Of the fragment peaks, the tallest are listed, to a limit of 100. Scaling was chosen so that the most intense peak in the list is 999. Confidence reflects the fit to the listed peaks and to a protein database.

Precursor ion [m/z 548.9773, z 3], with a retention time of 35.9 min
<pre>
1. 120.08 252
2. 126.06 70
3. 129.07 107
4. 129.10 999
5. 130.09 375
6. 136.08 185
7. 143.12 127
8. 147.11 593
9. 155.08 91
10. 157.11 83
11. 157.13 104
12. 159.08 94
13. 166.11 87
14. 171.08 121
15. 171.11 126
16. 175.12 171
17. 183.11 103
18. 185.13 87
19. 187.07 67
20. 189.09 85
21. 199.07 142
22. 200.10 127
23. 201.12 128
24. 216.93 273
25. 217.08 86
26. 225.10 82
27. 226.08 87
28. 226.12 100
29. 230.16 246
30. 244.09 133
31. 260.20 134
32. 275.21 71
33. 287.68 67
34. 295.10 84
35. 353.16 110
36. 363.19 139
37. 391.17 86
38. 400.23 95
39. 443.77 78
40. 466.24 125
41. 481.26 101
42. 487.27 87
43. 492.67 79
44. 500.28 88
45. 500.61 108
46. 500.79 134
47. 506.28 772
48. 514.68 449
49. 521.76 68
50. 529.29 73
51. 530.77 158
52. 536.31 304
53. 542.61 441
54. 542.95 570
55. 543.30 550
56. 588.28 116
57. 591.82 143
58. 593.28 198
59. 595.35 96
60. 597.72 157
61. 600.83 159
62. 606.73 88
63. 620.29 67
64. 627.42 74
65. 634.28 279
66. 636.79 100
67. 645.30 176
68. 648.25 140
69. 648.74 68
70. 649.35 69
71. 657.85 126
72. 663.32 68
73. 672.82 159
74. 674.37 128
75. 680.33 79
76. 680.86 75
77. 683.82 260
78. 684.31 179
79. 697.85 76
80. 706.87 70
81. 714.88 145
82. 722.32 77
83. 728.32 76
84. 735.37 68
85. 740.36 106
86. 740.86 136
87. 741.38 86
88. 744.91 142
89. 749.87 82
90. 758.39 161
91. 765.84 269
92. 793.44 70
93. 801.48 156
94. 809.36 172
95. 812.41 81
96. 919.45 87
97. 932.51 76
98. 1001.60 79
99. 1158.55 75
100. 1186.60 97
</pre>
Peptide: RPIVEFSLEDRRK (prob. 90%)
Modifications: none
Molecular formula: C72H121N23O21
Bond coverage: 5 of 12
Ion assignments: 120.08 -> imm. F, 129.10 -> y1-H2O, 130.09 -> y1-NH3, 147.11 -> y1, 175.12 -> b3-H2O^2, 230.16 -> y3^2, 287.68 -> y4^2, 400.23 -> y6-NH3^2, 543.30 -> precursor-NH3^3, 595.35 -> b5, 744.91 -> y12^2, 812.41 -> b7-NH3, 1186.60 -> b10

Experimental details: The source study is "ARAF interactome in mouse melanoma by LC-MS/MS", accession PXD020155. The sample material stems from Mus musculus. Proteins were digested with trypsin. Instrument: Q Exactive HF-X (fragmentation by HCD).